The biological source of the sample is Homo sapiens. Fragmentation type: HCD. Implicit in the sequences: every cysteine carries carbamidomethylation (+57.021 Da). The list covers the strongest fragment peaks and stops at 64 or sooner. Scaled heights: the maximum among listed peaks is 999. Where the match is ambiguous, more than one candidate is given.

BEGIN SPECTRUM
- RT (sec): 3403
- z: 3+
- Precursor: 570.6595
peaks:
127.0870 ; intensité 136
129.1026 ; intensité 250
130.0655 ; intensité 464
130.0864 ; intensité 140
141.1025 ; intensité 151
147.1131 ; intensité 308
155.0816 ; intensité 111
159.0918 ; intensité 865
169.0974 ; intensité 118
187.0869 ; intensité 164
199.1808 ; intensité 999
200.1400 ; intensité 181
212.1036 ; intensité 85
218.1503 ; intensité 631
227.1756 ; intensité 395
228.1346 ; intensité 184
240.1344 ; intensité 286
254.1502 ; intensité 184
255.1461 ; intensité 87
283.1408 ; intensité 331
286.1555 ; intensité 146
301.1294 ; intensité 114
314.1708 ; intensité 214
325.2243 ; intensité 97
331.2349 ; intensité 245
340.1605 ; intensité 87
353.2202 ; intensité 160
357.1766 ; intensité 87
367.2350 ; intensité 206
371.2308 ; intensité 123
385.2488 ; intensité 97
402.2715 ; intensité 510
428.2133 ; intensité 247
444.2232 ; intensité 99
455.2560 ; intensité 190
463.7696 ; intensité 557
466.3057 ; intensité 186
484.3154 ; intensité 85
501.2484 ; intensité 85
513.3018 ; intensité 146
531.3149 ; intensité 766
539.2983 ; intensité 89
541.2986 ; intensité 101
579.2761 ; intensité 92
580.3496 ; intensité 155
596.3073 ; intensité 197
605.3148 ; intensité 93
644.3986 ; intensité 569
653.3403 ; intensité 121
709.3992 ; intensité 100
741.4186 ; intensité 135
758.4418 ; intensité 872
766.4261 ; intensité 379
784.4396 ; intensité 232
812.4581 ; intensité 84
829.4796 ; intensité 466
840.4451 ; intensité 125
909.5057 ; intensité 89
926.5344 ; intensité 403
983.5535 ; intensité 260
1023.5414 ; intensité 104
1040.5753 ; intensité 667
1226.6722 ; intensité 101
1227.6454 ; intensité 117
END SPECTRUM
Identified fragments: 127.0870 int(GP-CO), 129.1026 y1-H2O, 130.0864 y1-NH3, 141.1025 int(PA-CO), 147.1131 y1, 155.0816 int(GP), 159.0918 imm. W, 169.0974 int(PA), 199.1808 a2, 200.1400 y2-H2O, 212.1036 int(GGP), 218.1503 y2, 227.1756 b2, 228.1346 int(NL), 283.1408 int(PAN), 286.1555 int(VW), 301.1294 int(WGG), 314.1708 int(LEA), 331.2349 y3, 340.1605 int(GPAN), 357.1766 int(NLE), 367.2350 b4-H2O, 371.2308 int(LGTV), 385.2488 b4, 402.2715 y4, 428.2133 int(ANLE), 444.2232 int(GTVW), 455.2560 y9-NH3++, 463.7696 y9++, 466.3057 b5-H2O, 484.3154 b5, 513.3018 y5-H2O, 531.3149 y5, 596.3073 int(PANLEA), 605.3148 y12-NH3++, 644.3986 y6, 709.3992 b7-H2O, 741.4186 y7-NH3, 758.4418 y7, 766.4261 b8-H2O, 784.4396 b8, 812.4581 y8-NH3, 829.4796 y8, 909.5057 y9-NH3, 926.5344 y9, 983.5535 y10, 1023.5414 y11-NH3, 1040.5753 y11
Candidates, best first:
* LLGTVWGGPANLEAIAK (prob. 0.99)
Mods: none
Formula: C79H128N20O22
Monoisotopic mass: 1708.9512 Da
Protein: Ethylmalonyl-CoA decarboxylase (ECHDC1, Q9NTX5)
Protein's organism: Homo sapiens
Neutral mass: 1708.957 Da
Order not fixed by the main ion series: G3-T4